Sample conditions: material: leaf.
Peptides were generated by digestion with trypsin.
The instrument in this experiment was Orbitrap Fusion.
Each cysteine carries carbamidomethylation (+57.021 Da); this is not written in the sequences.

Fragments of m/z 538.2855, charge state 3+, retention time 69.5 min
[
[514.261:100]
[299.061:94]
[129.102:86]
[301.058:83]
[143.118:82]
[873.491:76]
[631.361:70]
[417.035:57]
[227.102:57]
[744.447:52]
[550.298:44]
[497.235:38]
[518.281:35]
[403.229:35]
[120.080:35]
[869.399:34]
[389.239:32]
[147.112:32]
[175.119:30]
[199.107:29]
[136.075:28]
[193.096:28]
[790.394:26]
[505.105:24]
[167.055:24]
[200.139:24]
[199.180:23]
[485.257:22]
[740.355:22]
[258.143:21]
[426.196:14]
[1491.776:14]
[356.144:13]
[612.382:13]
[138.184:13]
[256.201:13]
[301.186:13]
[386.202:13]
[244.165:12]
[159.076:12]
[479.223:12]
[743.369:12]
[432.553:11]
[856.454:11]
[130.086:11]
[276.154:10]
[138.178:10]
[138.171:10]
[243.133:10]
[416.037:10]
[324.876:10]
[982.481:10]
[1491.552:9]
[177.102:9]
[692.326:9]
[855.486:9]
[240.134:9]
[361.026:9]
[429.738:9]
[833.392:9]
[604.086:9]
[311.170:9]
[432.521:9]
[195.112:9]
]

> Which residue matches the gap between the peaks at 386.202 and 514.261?
That is a gap of 128.059, so it matches glutamine (Q) (residue mass 128.059).

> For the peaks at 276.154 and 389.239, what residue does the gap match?
That is a gap of 113.085, so it matches leucine or isoleucine (L/I) (residue mass 113.084).

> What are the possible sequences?
KADAQPEEIIEIEK
Confidence: 0.99

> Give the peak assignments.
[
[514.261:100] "b5"
[299.061:94] "none"
[129.102:86] "y1-H2O"
[301.058:83] "none"
[143.118:82] "none"
[873.491:76] "y7"
[631.361:70] "y5"
[417.035:57] "none"
[227.102:57] "none"
[744.447:52] "y6"
[550.298:44] "y9++"
[497.235:38] "b5-NH3"
[518.281:35] "y4"
[403.229:35] "none"
[120.080:35] "none"
[869.399:34] "b8"
[389.239:32] "y3"
[147.112:32] "y1"
[175.119:30] "none"
[199.107:29] "none"
[136.075:28] "none"
[193.096:28] "none"
[790.394:26] "none"
[505.105:24] "none"
[167.055:24] "none"
[200.139:24] "b2"
[199.180:23] "none"
[485.257:22] "EEII internal"
[740.355:22] "b7"
[258.143:21] "y2-H2O"
[426.196:14] "b8-H2O++"
[1491.776:14] "none"
[356.144:13] "PEE internal"
[612.382:13] "none"
[138.184:13] "none"
[256.201:13] "none"
[301.186:13] "none"
[386.202:13] "b4"
[244.165:12] "none"
[159.076:12] "none"
[479.223:12] "none"
[743.369:12] "none"
[432.553:11] "none"
[856.454:11] "none"
[130.086:11] "y1-NH3"
[276.154:10] "y2"
[138.178:10] "none"
[138.171:10] "none"
[243.133:10] "none"
[416.037:10] "none"
[324.876:10] "none"
[982.481:10] "b9"
[1491.552:9] "none"
[177.102:9] "none"
[692.326:9] "none"
[855.486:9] "y7-H2O"
[240.134:9] "none"
[361.026:9] "none"
[429.738:9] "none"
[833.392:9] "none"
[604.086:9] "none"
[311.170:9] "none"
[432.521:9] "none"
[195.112:9] "none"
]

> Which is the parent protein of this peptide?
Small ribosomal subunit protein bS20c (LOC123070582, A0A9R1FL66), residues 121 to 134 (not unique: other genes encoding it, 3).